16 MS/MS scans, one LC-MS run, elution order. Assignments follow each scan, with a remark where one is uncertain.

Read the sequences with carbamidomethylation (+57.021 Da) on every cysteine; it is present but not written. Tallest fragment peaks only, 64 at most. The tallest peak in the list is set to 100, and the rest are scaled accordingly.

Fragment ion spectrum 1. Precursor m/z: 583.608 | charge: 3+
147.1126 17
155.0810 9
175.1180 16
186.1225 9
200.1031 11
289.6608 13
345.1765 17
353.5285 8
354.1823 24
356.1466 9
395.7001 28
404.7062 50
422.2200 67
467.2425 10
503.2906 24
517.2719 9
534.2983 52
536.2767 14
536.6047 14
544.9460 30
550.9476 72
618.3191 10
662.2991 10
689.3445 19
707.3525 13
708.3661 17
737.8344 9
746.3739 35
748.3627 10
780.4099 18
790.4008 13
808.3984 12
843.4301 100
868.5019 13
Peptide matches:
1) RSHS[Phospho]KETPGADTQVR [50%]
2) RS[Phospho]HSKETPGADTQVR [45%]
The fragments leave the site open.
Observed mass: 1747.802 Da
Annotated peaks, assuming the first:
- 843.4301: y_8
- 550.9476: parent-H3PO4+++
- 422.2200: y_8++
- 404.7062: b_7-H3PO4++
- 746.3739: y_7
- 354.1823: b_6-H3PO4++
- 503.2906: y_4
- 689.3445: y_6
- 345.1765: y_6++
- 175.1180: y_1
- 707.3525: b_6-H3PO4
- 289.6608: b_5-H3PO4++
- 808.3984: b_7-H3PO4
- 618.3191: y_5
- 155.0810: PG internal

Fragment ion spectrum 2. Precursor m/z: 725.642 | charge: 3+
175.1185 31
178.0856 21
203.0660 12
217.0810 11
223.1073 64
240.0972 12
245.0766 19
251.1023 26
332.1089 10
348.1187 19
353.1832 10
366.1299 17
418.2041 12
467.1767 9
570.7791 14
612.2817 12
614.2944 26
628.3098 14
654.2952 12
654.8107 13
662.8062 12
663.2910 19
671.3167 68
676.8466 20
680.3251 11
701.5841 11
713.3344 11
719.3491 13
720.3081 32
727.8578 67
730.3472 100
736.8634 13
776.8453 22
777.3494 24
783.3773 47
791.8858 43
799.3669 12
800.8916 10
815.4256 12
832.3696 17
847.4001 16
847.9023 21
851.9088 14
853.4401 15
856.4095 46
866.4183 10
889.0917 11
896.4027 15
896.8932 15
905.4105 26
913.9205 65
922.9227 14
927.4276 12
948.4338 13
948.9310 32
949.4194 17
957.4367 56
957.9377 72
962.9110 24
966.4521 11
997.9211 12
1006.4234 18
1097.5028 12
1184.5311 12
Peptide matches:
1) YSDEQLNSGRQS[Phospho]PSQNER [98%]
Observed mass: 2173.904 Da
Annotated peaks:
- 730.3472: y_6
- 957.9377: y_17-H3PO4++ iso1
- 671.3167: y_12-H3PO4++
- 727.8578: y_13-H3PO4++
- 913.9205: y_16-H3PO4++
- 223.1073: a_2
- 957.4367: y_17-H3PO4++
- 856.4095: y_15-H3PO4++
- 791.8858: y_14-H3PO4++
- 720.3081: y_12++
- 175.1185: y_1
- 614.2944: y_11-H3PO4++
- 251.1023: b_2
- 777.3494: y_13++ iso1
- 962.9110: y_16++
- 776.8453: y_13++
- 245.0766: DE internal
- 348.1187: b_3-H2O
- 1006.4234: y_17++
- 366.1299: b_3
- 832.3696: y_14-NH3++
- 896.8932: y_15-NH3++
- 570.7791: y_10-H3PO4++
- 418.2041: y_3
- 203.0660: SD internal
- 799.3669: y_7-H3PO4
- 927.4276: y_8-H3PO4
- 997.9211: y_17-NH3++
- 217.0810: DE-CO internal
- 332.1089: SDE internal

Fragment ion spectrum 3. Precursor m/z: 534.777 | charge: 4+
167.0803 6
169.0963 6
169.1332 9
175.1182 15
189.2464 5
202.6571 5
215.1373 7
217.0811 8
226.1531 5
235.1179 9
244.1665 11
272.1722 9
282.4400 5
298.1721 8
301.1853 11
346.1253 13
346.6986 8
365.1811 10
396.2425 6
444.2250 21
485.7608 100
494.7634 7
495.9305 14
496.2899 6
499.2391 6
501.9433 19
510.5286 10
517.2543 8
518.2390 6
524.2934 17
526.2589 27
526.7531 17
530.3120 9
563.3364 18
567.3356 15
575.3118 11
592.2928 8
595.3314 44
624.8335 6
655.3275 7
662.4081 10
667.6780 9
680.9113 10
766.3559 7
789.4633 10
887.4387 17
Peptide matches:
1) ARPAQAPVSEELPPS[Phospho]PKPGK [90%]
Observed mass: 2135.079 Da
Annotated peaks:
- 595.3314: b_6
- 444.2250: y_8++
- 887.4387: y_8
- 524.2934: b_5
- 567.3356: a_6
- 346.1253: SEE internal
- 301.1853: y_3
- 789.4633: y_8-H3PO4
- 346.6986: b_7++
- 298.1721: b_6++
- 655.3275: PVSEEL internal
- 396.2425: b_4

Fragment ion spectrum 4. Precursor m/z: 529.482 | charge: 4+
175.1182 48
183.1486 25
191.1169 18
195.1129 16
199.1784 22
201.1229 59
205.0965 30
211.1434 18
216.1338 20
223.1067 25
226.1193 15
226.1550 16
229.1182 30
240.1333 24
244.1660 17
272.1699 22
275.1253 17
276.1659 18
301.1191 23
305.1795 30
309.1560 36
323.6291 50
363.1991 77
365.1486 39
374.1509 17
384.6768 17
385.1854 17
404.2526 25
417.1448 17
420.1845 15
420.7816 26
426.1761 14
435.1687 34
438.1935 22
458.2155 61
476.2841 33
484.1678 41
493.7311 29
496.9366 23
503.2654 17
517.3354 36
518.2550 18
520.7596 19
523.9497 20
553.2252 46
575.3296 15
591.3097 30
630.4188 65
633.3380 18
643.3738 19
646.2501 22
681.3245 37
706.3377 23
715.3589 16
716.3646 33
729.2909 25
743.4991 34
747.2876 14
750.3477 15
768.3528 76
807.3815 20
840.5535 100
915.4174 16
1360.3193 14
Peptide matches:
1) VEPPHS[Phospho]SHEDLTDDLSTR [50%]
2) VEPPHSS[Phospho]HEDLTDDLSTR [45%]
The fragments leave the site open.
Observed mass: 2113.899 Da
Annotated peaks, assuming the first:
- 363.1991: y_3
- 201.1229: a_2
- 175.1182: y_1
- 476.2841: y_4
- 229.1182: b_2
- 591.3097: y_5
- 706.3377: y_6
- 807.3815: y_7
- 276.1659: y_2
- 518.2550: y_9++

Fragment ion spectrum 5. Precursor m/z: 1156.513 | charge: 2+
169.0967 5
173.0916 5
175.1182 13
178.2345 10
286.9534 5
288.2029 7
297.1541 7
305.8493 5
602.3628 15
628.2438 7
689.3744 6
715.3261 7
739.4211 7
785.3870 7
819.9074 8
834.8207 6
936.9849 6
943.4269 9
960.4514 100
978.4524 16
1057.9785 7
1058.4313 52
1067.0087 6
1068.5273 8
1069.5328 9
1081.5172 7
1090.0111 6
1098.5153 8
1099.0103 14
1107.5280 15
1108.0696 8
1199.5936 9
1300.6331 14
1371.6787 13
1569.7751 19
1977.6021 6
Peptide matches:
1) QSVM[Oxidation]NS[Phospho]PTATMNNTHSNILR [85%]
2) another sequence or form [15%]
Observed mass: 2311.011 Da
Annotated peaks:
- 1569.7751: y_14
- 602.3628: y_5
- 1107.5280: parent-H3PO4++
- 1300.6331: y_11
- 175.1182: y_1
- 1371.6787: y_12
- 1199.5936: y_10
- 819.9074: y_15-H3PO4++
- 785.3870: y_14++
- 739.4211: y_6
- 288.2029: y_2
- 297.1541: b_3-H2O

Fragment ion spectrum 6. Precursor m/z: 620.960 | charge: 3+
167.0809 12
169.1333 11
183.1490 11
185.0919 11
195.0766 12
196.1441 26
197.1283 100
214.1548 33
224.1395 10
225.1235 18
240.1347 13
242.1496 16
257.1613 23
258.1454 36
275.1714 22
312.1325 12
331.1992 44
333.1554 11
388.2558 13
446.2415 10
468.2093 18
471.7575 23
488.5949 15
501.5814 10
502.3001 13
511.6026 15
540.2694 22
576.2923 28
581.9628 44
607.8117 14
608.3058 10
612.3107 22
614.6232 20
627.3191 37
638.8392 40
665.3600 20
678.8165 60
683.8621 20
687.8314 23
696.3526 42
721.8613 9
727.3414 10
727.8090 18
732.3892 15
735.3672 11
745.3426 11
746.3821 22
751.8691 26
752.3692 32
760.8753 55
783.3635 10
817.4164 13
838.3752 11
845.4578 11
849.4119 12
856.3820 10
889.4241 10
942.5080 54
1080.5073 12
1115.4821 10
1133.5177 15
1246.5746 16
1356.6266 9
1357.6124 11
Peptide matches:
1) ETS[Phospho]PISSHPVTWQPSK [75%]
2) ET[Phospho]SPISSHPVTWQPSK [15%]
3) QLEDGRT[Phospho]LSDYNIQK picked at isotope +1 [5%]
Observed mass: 1859.858 Da
Annotated peaks, assuming the first:
- 942.5080: y_8
- 331.1992: y_3
- 627.3191: y_11++
- 471.7575: y_8++
- 746.3821: y_6
- 683.8621: y_12++
- 488.5949: y_13+++
- 732.3892: y_13++
- 817.4164: y_15-H3PO4++
- 845.4578: y_7
- 1115.4821: b_10

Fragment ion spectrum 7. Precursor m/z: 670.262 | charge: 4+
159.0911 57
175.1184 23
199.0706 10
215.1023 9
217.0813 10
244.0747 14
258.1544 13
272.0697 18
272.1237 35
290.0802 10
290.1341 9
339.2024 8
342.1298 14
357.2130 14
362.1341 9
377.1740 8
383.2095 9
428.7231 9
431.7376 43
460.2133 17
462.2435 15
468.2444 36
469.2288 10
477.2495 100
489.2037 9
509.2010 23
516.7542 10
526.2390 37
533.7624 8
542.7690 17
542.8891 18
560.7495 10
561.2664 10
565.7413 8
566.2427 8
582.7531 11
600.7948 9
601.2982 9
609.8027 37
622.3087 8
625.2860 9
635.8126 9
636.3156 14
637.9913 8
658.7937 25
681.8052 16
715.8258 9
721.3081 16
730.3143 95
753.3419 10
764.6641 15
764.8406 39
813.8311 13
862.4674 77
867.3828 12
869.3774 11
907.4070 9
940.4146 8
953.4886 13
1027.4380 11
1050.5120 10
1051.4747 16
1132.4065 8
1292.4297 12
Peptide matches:
1) ECSEFGHSDTCWMPGQSS[Phospho]PSRR [60%]
2) ECSEFGHSDTCWMPGQS[Phospho]SPSRR [25%]
The fragments leave the site open.
Observed mass: 2677.019 Da
Annotated peaks, assuming the first:
- 477.2495: y_9-H3PO4++
- 159.0911: immonium W
- 526.2390: y_9++
- 175.1184: y_1
- 272.0697: b_2-H2O
- 542.7690: y_10-H3PO4++
- 1051.4747: y_9
- 636.3156: y_11-H3PO4++ iso1
- 953.4886: y_9-H3PO4
- 258.1544: y_4++
- 1292.4297: b_11-H2O
- 867.3828: y_15-H3PO4++
- 582.7531: y_10-H2O++
- 290.0802: b_2
- 635.8126: y_11-H3PO4++
- 428.7231: y_8-H3PO4++
- 715.8258: y_12-H3PO4++
- 1132.4065: b_10-H2O

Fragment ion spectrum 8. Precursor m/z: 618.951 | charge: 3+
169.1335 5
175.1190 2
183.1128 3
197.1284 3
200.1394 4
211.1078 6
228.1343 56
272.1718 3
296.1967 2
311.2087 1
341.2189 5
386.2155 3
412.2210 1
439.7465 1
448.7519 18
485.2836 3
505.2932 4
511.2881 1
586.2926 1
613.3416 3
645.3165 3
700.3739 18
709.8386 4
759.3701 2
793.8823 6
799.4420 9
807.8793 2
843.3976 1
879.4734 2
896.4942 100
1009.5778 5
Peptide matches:
1) AVS[Phospho]VEAAERDWEEKR [90%]
Observed mass: 1853.831 Da
Annotated peaks:
- 793.8823: y_13-H3PO4++
- 709.8386: y_11++
- 645.3165: y_10++
- 175.1190: y_1
- 759.3701: y_12++
- 586.2926: parent-H3PO4+++
Probably co-isolated: LNIPVSQVNPR (2+), giving b_2 228.1343, y_2 272.1718, b_3 341.2189, y_3 386.2155, y_4 485.2836, y_5 613.3416, y_6 700.3739, y_7 799.4420, y_8 896.4942, y_9 1009.5778

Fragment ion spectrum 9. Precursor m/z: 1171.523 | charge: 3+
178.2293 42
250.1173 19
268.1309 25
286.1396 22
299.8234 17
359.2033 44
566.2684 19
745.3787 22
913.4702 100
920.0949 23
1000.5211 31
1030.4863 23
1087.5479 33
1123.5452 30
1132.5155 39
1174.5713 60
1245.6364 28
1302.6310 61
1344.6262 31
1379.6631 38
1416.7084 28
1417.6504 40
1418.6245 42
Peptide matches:
1) SSLGDPTS[Phospho]PSQLGCGAGSDLKDGASSSPAASEVPSR [50%]
2) S[Phospho]SLGDPTSPSQLGCGAGSDLKDGASSSPAASEVPSR [15%]
3) SS[Phospho]LGDPTSPSQLGCGAGSDLKDGASSSPAASEVPSR [10%]
4) SSLGDPT[Phospho]SPSQLGCGAGSDLKDGASSSPAASEVPSR [5%]
5) another sequence or form [20%]
The fragments leave the site open.
Observed mass: 3511.547 Da
Annotated peaks, assuming the first:
- 913.4702: y_9
- 1302.6310: y_14
- 1174.5713: y_12
- 359.2033: y_3
- 1417.6504: y_15
- 1087.5479: y_11
- 1344.6262: y_28++
- 1000.5211: y_10
- 286.1396: LGD internal
- 745.3787: y_7

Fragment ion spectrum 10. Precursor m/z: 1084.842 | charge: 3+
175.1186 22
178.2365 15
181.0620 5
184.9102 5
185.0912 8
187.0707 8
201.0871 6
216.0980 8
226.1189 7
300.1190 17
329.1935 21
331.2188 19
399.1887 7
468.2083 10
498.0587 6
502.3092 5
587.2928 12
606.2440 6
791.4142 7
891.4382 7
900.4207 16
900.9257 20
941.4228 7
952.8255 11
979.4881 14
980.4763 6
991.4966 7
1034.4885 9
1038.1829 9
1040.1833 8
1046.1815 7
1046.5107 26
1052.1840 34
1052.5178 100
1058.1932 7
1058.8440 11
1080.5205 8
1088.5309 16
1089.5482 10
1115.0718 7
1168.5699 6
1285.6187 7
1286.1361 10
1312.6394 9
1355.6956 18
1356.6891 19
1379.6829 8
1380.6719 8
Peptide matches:
1) [Acetyl]-AADVSVTHRPPLS[Phospho]PEAEAEAETPETVDRR [90%]
Observed mass: 3251.504 Da
Annotated peaks:
- 1052.5178: parent-H3PO4+++ iso1
- 1052.1840: parent-H3PO4+++
- 175.1186: y_1
- 900.9257: y_16++ iso1
- 1356.6891: b_13-H3PO4 iso1
- 331.2188: y_2
- 1355.6956: b_13-H3PO4
- 300.1190: b_3
- 900.4207: y_16++
- 1088.5309: y_20-H3PO4++
- 979.4881: b_9
- 587.2928: b_11++
- 468.2083: b_5-H2O
- 185.0912: b_2
- 1285.6187: y_11-NH3
- 791.4142: b_15-H3PO4++
- 991.4966: b_19-H3PO4++
- 399.1887: b_4
- 891.4382: b_17-H3PO4++

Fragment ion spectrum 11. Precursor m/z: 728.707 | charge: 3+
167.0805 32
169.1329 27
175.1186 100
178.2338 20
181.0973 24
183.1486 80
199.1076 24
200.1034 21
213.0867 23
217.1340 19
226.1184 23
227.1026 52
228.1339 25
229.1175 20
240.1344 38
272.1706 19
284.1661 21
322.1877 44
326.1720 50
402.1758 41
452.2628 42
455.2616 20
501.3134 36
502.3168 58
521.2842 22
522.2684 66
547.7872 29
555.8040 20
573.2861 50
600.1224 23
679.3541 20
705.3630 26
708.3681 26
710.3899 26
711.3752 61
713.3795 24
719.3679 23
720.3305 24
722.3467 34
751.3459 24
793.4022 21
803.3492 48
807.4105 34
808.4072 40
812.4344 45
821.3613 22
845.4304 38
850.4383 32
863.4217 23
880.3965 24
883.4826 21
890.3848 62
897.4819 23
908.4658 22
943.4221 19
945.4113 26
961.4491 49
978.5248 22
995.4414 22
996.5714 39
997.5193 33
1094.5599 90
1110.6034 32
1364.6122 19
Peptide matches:
1) LDQKDLVLANLASPSS[Phospho]PAHK [98%]
Observed mass: 2183.099 Da
Annotated peaks:
- 890.3848: y_8
- 803.3492: y_7
- 452.2628: y_4
- 402.1758: y_7++
- 996.5714: b_9
- 850.4383: y_16++
- 1110.6034: b_10
- 705.3630: y_7-H3PO4
- 713.3795: b_6
- 863.4217: y_9-H3PO4
- 521.2842: y_5-H3PO4
- 284.1661: y_2
- 229.1175: b_2
- 555.8040: b_10++
- 943.4221: y_9-H2O

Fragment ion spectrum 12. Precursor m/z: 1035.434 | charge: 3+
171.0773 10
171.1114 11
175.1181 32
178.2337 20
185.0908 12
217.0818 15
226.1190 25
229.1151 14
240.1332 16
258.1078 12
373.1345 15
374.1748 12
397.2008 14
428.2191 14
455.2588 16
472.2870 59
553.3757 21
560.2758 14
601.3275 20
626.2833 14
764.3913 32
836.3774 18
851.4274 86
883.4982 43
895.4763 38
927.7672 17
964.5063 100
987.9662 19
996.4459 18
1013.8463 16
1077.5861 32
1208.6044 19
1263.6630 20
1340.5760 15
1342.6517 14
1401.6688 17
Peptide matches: unidentified
Observed mass: 3103.280 Da

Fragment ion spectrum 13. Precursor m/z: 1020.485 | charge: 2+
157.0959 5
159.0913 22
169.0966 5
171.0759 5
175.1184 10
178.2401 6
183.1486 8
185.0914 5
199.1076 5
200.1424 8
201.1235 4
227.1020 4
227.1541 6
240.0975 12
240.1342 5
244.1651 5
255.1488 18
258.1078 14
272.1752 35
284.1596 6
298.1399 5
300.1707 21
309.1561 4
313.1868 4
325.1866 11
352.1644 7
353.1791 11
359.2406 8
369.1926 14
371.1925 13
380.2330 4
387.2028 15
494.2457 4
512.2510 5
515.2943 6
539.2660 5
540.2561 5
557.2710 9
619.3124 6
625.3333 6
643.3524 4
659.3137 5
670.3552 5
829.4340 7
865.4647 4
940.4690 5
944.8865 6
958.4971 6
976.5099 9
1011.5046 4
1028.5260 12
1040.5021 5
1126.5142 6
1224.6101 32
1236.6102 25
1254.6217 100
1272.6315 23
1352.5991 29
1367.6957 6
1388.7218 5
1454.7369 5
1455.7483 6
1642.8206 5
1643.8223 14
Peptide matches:
1) WLSTSIPEAQWQSS[Phospho]LAR [60%]
2) WLSTSIPEAQWQS[Phospho]SLAR [40%]
The fragments leave the site open.
Observed mass: 2038.955 Da
Annotated peaks, assuming the first:
- 1254.6217: y_11-H3PO4
- 272.1752: a_2
- 1352.5991: y_11
- 159.0913: immonium W
- 300.1707: b_2
- 387.2028: b_3
- 369.1926: b_3-H2O
- 1028.5260: y_9-H3PO4
- 175.1184: y_1
- 557.2710: b_5-H2O
- 359.2406: y_3
- 829.4340: y_7-H3PO4
- 1455.7483: y_13-H3PO4 iso1
- 1126.5142: y_9
- 1367.6957: y_12-H3PO4
- 515.2943: y_5-H3PO4
- 670.3552: b_6-H2O
- 1454.7369: y_13-H3PO4
- 1642.8206: y_15-H3PO4
- 298.1399: PEA internal
- 199.1076: PE-CO internal
- 227.1020: PE internal
- 643.3524: y_6-H3PO4
- 201.1235: LS internal

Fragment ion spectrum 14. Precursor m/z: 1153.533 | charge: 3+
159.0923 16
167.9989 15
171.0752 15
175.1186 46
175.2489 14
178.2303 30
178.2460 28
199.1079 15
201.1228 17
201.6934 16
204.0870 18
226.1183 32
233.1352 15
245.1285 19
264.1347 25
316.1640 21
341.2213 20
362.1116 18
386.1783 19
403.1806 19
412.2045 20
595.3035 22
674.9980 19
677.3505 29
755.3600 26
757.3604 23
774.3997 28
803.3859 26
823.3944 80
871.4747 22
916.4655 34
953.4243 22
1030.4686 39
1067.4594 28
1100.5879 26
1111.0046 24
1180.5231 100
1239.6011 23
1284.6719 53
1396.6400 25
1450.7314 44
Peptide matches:
1) SGHLGSGEGGNGGLPFAACSPPS[Phospho]PSALIQELEER [90%]
Observed mass: 3457.577 Da
Annotated peaks:
- 1180.5231: b_14
- 823.3944: y_14++
- 1284.6719: y_11
- 175.1186: y_1
- 1450.7314: y_13-H3PO4
- 916.4655: y_7
- 677.3505: y_12-H3PO4++
- 1067.4594: b_13
- 774.3997: y_14-H3PO4++
- 803.3859: y_6
- 1100.5879: y_9
- 316.1640: PFA internal
- 245.1285: PF internal
- 362.1116: PPS[Phospho] internal

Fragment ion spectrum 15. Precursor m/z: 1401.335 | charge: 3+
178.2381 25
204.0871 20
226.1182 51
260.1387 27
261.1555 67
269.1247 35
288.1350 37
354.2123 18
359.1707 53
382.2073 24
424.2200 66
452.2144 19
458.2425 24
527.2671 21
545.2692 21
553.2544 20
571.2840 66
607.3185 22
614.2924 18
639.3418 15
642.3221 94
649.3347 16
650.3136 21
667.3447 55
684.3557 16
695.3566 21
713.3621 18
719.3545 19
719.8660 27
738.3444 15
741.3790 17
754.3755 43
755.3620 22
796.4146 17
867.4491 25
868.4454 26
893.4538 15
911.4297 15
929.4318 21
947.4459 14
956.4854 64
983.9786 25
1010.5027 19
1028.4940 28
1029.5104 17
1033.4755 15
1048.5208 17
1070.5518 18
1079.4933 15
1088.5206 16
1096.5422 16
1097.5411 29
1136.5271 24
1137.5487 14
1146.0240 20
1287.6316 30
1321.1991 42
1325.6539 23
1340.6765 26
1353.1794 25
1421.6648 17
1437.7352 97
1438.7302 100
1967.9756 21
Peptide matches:
1) TWAVSSVDTVLSPTSPGNLPQPESFS[Phospho]PPSSISNIAFYNK [65%]
2) TWAVSSVDTVLSPTSPGNLPQPES[Phospho]FSPPSSISNIAFYNK [15%]
3) TWAVSSVDTVLS[Phospho]PTSPGNLPQPESFSPPSSISNIAFYNK [10%]
The fragments leave the site open.
Observed mass: 4200.983 Da
Annotated peaks, assuming the first:
- 1438.7302: y_13 iso1
- 1437.7352: y_13
- 642.3221: y_5
- 261.1555: y_2
- 571.2840: y_4
- 424.2200: y_3
- 956.4854: y_8
- 359.1707: b_3
- 226.1182: PQ internal
- 288.1350: b_2
- 269.1247: PGN internal
- 1028.4940: b_10-H2O
- 260.1387: a_2
- 1340.6765: y_12
- 983.9786: y_18-H3PO4++
- 382.2073: PGNL internal
- 458.2425: b_4
- 1136.5271: y_20-H2O++
- 1325.6539: b_13-H2O
- 607.3185: PGNLPQ internal
- 545.2692: b_5
- 527.2671: b_5-H2O
- 929.4318: b_9-H2O
- 452.2144: PQPE internal
- 713.3621: b_7-H2O
- 614.2924: b_6-H2O
- 1421.6648: y_26-NH3++
- 1096.5422: y_20-H3PO4++
- 947.4459: b_9

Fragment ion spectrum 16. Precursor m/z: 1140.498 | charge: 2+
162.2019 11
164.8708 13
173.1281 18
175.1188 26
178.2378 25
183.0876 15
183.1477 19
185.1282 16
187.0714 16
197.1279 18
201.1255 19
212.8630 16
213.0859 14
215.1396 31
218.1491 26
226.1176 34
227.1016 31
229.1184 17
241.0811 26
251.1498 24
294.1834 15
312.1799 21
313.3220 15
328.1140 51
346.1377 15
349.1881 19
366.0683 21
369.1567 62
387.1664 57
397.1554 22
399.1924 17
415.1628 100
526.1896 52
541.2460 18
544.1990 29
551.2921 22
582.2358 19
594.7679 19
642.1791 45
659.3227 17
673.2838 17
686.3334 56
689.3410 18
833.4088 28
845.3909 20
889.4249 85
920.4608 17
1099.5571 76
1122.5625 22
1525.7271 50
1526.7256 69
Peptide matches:
1) [Gln->pyro-Glu]-QSS[Phospho]FEIPDDVPLPAGWEMAK [55%]
2) [Gln->pyro-Glu]-QS[Phospho]SFEIPDDVPLPAGWEMAK [35%]
The fragments leave the site open.
Observed mass: 2278.981 Da
Annotated peaks, assuming the first:
- 415.1628: b_4-H3PO4
- 889.4249: y_8
- 1099.5571: y_10
- 1526.7256: y_14 iso1
- 328.1140: PDD internal
- 1525.7271: y_14
- 642.1791: b_5
- 226.1176: PAG internal
- 544.1990: b_5-H3PO4
- 218.1491: y_2
- 366.0683: b_3
- 349.1881: y_3
- 201.1255: y_2-NH3

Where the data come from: The sample derives from Mus musculus. Sample conditions: strain: C57; material: sensorimotor cortex homogenate; treatment: alpha-synuclein preformed fibrils; time: 3 months post-injection; extract: phosphopeptide enrichment (PolyMAC). Peptides were generated by digestion with trypsin. Spectra were acquired by HCD fragmentation; the instrument was Orbitrap Fusion Lumos.